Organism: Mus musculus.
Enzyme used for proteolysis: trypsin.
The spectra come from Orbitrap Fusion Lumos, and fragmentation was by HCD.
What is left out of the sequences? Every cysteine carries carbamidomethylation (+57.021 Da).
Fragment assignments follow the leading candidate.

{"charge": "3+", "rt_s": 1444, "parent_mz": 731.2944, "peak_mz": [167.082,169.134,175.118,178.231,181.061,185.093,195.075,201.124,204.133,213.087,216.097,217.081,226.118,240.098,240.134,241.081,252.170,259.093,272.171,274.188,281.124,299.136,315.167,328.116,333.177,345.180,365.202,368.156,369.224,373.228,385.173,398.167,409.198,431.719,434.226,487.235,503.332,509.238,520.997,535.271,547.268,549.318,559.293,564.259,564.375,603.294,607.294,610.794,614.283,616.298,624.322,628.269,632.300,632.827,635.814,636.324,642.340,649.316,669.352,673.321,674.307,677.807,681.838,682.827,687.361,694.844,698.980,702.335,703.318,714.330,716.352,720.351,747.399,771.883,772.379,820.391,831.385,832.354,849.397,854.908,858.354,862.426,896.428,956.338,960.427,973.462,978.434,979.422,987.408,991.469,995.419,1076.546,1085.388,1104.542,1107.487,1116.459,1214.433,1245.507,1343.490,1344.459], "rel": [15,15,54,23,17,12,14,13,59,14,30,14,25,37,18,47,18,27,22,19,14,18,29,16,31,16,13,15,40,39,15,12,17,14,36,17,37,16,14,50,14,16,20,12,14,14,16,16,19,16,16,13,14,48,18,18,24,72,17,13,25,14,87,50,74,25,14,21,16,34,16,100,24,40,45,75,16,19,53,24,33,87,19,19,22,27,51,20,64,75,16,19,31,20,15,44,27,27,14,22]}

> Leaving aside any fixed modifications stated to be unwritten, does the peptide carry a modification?
Yes. Modification entry: phosphorylation on S7.

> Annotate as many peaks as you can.
204.133: y2; 315.167: y3-H2O; 333.177: y3; 373.228: b3; 434.226: y4; 535.271: y5; 559.293: b5; 632.300: y6-NH3; 649.316: y6; 674.307: b6; 702.335: y7-H2O; 703.318: y7-NH3; 720.351: y7; 831.385: y8-H2O; 832.354: y8-NH3; 849.397: y8; 858.354: b8-H3PO4; 956.338: b8; 960.427: y9-H2O; 978.434: y9; 987.408: b9-H3PO4; 1085.388: b9; 1107.487: y10; 1116.459: b10-H3PO4; 1214.433: b10; 1245.507: b11-H3PO4; 1343.490: b11

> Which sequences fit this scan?
KMLGEDS[+79.9663]DEEEEANTTEGK (high, 99%)

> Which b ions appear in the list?
b3, b5, b6, b8, b9, b10 and b11.

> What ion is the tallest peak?
The peak at m/z 720.351 is assigned to y7, which represents the last 7 residues (ANTTEGK), charge 1+.